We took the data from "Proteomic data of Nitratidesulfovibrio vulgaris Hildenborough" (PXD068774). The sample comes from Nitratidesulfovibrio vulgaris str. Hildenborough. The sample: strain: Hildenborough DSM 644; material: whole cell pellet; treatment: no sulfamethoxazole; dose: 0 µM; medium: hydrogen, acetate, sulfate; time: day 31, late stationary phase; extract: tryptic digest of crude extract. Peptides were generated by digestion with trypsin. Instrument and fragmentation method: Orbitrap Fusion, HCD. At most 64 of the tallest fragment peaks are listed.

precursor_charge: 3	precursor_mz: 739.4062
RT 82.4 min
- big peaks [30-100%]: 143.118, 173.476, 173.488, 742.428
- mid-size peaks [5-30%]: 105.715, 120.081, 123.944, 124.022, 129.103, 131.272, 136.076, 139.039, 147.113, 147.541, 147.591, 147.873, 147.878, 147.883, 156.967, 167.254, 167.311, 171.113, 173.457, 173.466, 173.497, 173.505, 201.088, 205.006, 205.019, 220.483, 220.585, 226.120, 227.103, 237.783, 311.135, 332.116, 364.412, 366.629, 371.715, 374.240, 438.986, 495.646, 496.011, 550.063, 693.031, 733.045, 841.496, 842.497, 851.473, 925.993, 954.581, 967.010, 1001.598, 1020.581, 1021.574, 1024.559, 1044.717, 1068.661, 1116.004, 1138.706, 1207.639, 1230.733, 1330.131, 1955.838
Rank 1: AVLEEGVNEHAILVPQAAVTR
ID confidence: 0.90
PTMs: none; Molecular formula: C97H162N28O31; Calculated monoisotopic mass: 2215.1961 Da; Explained intensity: 24%; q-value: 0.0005; From protein: Multidrug resistance protein (DVU_2817, Q727N8); Species: Nitratidesulfovibrio vulgaris; Neutral mass: 2215.197 Da; Residues whose order the peaks leave open: A1-V2, E4-H10, A11-I12, P15-T20
Marked peaks: a2+ (143.12), b2+ (171.11), y7++ (371.72), y7+ (742.43), y8+ (841.50), y8+ M+1 (842.50), y9+ (954.58), y18++ (967.01), b20++ (1021.57), y11+ (1138.71)